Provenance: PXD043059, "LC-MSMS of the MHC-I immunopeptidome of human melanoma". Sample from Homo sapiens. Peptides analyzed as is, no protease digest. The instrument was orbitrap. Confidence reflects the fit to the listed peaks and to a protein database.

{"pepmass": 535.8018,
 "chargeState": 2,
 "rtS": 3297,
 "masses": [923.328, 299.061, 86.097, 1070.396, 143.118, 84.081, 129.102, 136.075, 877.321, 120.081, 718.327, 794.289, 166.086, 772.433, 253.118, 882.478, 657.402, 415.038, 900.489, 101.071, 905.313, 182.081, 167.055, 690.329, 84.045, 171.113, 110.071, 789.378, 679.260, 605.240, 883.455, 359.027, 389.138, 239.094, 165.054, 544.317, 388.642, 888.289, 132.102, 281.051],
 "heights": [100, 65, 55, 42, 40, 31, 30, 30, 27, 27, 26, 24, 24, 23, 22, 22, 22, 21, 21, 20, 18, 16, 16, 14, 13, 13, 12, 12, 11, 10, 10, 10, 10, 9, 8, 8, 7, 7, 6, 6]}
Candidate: AVQDLRQQL
Confidence: high
Runners-up: nothing close
Modified residues: none; Monoisotopic mass: 1069.5880 Da; Precursor error: +1.0 ppm; Matched intensity: 28%; Backbone bonds with an ion: 5 of 8; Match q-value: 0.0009; Protein: Centrosome-associated protein CEP250 (CEP250, Q9BV73); Observed mass: 1069.589 Da; Order not shown by the fragments: A1-V2, R6-Q8
Identified fragments:
- 84.045: imm(Q-NH3)
- 86.097: imm(L/I)
- 101.071: imm(Q)
- 132.102: y1
- 143.118: a2
- 171.113: b2
- 544.317: y4
- 657.402: y5
- 772.433: y6
- 882.478: y7-H2O
- 883.455: y7-NH3
- 900.489: y7